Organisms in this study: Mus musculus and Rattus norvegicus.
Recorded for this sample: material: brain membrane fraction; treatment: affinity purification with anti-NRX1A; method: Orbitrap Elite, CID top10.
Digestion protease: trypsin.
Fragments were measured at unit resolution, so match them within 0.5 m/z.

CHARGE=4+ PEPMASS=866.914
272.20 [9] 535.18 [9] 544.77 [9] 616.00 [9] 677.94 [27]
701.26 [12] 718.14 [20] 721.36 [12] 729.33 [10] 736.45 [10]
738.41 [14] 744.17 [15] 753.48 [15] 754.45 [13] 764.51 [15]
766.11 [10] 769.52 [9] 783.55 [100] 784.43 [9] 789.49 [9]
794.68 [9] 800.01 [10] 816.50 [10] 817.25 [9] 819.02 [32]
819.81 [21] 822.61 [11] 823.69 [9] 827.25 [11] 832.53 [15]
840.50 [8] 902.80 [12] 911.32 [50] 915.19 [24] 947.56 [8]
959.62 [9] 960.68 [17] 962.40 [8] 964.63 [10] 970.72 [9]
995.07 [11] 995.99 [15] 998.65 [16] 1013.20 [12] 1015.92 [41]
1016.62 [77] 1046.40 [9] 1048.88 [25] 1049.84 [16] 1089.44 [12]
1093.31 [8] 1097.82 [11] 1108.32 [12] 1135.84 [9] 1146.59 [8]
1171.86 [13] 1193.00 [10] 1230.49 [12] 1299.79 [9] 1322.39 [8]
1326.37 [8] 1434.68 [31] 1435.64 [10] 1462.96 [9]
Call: AIQAGC(cam)SQDDDC(cam)LPLLAAPASVSGRPGSSFNFR
Confidence in the match: tentative
Fragment ions: 677.94 y20^3, 783.55 y15^2, 816.50 b8, 819.02 y16^2, 911.32 y8 or y18^2, 915.19 b17^2, 1015.92 y20^2, 1046.40 b10, 1326.37 b26^2, 1434.68 b13, 1435.64 b13 isotope